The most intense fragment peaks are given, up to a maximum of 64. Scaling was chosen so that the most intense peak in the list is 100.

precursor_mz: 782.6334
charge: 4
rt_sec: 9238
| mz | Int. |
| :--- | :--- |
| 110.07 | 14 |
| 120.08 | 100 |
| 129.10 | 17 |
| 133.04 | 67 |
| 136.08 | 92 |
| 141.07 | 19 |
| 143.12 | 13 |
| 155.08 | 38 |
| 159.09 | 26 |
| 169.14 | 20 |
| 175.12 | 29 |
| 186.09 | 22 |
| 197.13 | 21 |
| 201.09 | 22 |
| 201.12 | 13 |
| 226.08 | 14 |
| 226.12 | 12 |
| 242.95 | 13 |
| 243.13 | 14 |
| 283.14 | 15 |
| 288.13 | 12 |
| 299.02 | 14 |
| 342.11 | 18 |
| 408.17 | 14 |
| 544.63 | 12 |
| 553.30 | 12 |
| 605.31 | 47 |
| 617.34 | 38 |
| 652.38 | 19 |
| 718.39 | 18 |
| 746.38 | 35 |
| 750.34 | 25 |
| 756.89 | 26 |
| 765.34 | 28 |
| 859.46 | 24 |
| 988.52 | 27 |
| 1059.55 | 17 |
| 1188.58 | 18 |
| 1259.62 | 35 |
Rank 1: ANPVFDYQLYFQEPGVAEAELEQNLSR
Reliability: highly likely
Mods: none; Elemental formula: C141H207N35O46; Precursor mass error: +3.5 ppm; Matched intensity: 59%; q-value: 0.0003; Protein match: Bifunctional epoxide hydrolase 2 (EPHX2, P34913); Protein's organism: Homo sapiens; Measured neutral mass: 3126.504 Da; Residues the ladder does not order: A1-N2, V4-E13, P14-V16, Q23-S26
Peak annotations: imm(F) = 120.08; imm(Y) = 136.08; internal PG = 155.08; internal PV-CO = 169.14; y1 = 175.12; b2 = 186.09; internal PV = 197.13; internal AE = 201.09; internal LS = 201.12; internal EL = 243.13; b3 = 283.14; y5 = 617.34; y6 = 746.38; y14^2+ = 756.89; y7 = 859.46; y8 = 988.52; y9 = 1059.55; y10 = 1188.58; y11 = 1259.62

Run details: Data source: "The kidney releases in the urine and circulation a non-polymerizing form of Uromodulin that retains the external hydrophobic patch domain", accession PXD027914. Organism(s): Homo sapiens. Conditions of this sample: material: urine; method: Orbitrap Exploris 480, FAIMS 3 compensation voltages, 180 min gradient. Digest: trypsin. The spectra were recorded with HCD fragmentation.